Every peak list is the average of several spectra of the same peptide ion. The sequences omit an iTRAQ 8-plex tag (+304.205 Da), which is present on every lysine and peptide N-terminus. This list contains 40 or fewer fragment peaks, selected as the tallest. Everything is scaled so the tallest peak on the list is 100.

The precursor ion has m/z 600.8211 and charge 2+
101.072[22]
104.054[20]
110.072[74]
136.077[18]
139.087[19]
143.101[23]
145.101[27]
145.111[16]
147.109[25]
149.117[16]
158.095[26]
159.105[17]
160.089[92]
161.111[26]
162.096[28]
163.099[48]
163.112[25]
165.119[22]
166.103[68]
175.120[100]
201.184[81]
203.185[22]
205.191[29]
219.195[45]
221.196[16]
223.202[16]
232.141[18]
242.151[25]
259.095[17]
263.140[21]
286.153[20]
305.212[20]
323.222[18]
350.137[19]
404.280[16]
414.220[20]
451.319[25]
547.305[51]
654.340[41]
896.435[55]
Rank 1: SFDMLQR (prob. 90%)
Modifications: only the fixed ones; Chemical formula: C45[13C]7H85N14[15N]O15S; Protein match: DNA polymerase III subunit alpha (dnaE, P10443); Position in protein: 596-602; Taxon: Escherichia coli; Residues the ladder does not order: S1-D3, M4-Q6
Fragment ions:
- 175.120: y1
- 547.305: y4
- 654.340: b3
- 158.095: y1-NH3
- 101.072: Imm-Q
- 104.054: Imm-M
- 286.153: y2-NH3
- 305.212: intact tag

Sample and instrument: Species of origin: Escherichia coli. The method of fragmentation was HCD.